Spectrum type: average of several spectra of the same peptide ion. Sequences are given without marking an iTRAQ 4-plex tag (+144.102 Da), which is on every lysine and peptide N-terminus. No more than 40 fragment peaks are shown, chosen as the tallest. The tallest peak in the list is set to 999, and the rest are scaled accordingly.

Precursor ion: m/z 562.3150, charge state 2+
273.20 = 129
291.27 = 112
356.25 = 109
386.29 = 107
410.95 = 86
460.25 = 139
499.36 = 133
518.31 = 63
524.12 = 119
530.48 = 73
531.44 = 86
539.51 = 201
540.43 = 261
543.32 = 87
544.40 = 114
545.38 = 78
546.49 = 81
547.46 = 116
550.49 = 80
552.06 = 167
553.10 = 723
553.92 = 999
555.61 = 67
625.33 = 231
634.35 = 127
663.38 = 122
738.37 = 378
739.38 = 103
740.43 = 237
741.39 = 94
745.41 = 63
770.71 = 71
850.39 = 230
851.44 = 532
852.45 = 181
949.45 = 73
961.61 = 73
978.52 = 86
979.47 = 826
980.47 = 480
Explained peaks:
524.12,y4
625.33,y5 +T
738.37,y6 +L
851.44,y7 +I
273.20,b1 +Q
386.29,b2 +I
499.36,b3 +L
949.45,b7
745.41,b5-H2O
553.10,p-H2O²⁺
739.38,y6 isotope
852.45,y7 isotope
Likeliest peptide: QILTYGER (very high)
Elemental formula: C47[13C]3H82N13[15N]O15
Calculated monoisotopic mass: 1122.6155 Da
Order not shown by the fragments: Y5-E7

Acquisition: Organism of origin: Arabidopsis thaliana. The method of fragmentation was CID. MS2 resolution: low (0.5 m/z tolerance).